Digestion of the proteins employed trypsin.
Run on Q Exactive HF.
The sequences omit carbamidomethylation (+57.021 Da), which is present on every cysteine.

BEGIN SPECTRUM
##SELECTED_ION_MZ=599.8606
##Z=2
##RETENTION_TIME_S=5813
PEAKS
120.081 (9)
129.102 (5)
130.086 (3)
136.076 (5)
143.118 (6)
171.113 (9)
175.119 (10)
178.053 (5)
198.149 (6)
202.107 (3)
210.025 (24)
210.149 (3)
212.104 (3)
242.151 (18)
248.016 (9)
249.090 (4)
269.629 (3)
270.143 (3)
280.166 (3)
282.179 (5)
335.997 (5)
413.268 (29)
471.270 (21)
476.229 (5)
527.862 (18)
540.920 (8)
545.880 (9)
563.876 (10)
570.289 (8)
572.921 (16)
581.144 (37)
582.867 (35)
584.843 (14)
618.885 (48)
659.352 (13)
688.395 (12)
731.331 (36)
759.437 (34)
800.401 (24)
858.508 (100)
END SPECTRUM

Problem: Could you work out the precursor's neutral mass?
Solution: Take the m/z, subtract 1.00728, multiply what remains by 2, and you get 1197.707 Da.

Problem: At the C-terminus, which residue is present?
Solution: Arginine [R].

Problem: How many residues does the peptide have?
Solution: It has 12 residues.

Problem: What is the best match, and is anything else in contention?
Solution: VAAVVAELGLTR
Estimated probability: 0.98

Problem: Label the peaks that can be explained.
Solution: 175.119 = y1+, 688.395 = y6+, 759.437 = y7+, 858.508 = y8+, 171.113 = b2+, 242.151 = b3+, 143.118 = a2+

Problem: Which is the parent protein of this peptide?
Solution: ABC transporter domain-containing protein (CHLRE_16g693203v5, A0A2K3CSF0), residues 1390 to 1401.

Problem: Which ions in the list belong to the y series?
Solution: y1, y6, y7 and y8.